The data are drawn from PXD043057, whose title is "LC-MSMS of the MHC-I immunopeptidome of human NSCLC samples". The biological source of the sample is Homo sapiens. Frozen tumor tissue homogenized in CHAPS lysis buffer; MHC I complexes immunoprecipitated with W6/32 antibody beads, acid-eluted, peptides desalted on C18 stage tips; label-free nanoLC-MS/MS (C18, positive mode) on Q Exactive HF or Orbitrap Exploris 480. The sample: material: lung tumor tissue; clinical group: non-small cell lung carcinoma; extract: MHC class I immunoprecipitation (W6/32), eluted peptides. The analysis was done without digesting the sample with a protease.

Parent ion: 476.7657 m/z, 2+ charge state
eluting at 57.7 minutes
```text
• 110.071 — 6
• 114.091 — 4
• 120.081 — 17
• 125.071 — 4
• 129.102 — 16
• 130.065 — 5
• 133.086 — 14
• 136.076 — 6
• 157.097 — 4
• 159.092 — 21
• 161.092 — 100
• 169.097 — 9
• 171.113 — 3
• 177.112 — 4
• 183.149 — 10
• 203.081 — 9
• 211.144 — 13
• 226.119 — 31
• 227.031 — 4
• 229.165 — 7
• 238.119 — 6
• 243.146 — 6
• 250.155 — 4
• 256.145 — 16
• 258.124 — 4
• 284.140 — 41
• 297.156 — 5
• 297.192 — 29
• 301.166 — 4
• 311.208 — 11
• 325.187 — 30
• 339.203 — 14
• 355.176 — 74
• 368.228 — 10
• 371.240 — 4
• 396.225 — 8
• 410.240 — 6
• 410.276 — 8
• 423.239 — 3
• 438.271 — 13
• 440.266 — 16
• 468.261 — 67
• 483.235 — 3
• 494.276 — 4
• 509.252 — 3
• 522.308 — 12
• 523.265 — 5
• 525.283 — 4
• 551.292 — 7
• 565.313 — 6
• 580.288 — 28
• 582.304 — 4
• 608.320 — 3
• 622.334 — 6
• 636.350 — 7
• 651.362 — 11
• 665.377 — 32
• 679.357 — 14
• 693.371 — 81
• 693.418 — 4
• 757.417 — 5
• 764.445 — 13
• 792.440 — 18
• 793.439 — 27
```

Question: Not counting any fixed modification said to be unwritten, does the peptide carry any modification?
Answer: Nope.

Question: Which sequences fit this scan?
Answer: LPWAPAGVAA
Confidence: almost certain, 99%
Other contenders: none found

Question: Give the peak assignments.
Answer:
y2+: 161.092
b7+: 693.371
int PWA: 355.176
b4+: 468.261
a7+: 665.377
int PAG: 226.119
int PAGV: 325.187
int PWAPAG: 580.288
imm(W): 159.092
b8+: 792.440
a4+: 440.266
b2+: 211.144
a8+: 764.445
a2+: 183.149
int PAGVA: 396.225
b6+: 636.350
b5+: 565.313
int PWAPA: 523.265
int APAG: 297.156

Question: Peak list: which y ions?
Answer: y2.

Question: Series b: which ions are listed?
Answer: b2, b4, b5, b6, b7 and b8.

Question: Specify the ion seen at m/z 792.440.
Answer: You are looking at b8+ at m/z 792.440, which corresponds to the first 8 residues (LPWAPAGV), charge 1+.